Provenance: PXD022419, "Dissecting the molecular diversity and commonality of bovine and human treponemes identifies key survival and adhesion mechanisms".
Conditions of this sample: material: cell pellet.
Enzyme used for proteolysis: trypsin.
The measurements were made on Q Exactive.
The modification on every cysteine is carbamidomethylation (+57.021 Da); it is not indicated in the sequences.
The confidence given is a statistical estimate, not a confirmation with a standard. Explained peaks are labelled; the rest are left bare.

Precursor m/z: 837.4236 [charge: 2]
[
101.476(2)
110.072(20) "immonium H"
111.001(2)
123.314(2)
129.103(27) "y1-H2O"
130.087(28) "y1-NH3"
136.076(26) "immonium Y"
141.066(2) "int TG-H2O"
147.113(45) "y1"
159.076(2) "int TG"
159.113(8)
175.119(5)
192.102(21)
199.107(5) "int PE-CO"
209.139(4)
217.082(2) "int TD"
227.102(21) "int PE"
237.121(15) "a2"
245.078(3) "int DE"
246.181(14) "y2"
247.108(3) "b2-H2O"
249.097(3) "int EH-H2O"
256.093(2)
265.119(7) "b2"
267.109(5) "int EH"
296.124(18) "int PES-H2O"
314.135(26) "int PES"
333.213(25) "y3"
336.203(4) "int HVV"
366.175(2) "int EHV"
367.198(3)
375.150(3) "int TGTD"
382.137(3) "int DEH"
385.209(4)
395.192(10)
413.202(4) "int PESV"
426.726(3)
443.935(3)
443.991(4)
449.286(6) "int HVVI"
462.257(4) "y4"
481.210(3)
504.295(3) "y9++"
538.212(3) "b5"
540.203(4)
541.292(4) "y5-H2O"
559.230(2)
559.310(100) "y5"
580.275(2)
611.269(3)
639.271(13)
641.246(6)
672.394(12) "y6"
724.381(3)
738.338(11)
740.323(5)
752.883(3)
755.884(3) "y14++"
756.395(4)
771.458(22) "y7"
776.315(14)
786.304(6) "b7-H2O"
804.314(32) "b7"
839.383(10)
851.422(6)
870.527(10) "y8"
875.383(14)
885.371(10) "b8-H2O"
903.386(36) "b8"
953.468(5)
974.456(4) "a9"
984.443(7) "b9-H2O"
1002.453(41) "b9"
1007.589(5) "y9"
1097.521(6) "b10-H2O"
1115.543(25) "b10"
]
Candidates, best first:
* YTGTDEHVVIPESVK | 0.99
Modified residues: none
Elemental formula: C74H116N18O26
Backbone bonds with an ion: 12 of 14
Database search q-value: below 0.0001
Measured neutral mass: 1672.833 Da
Order not shown by the fragments: G3-D5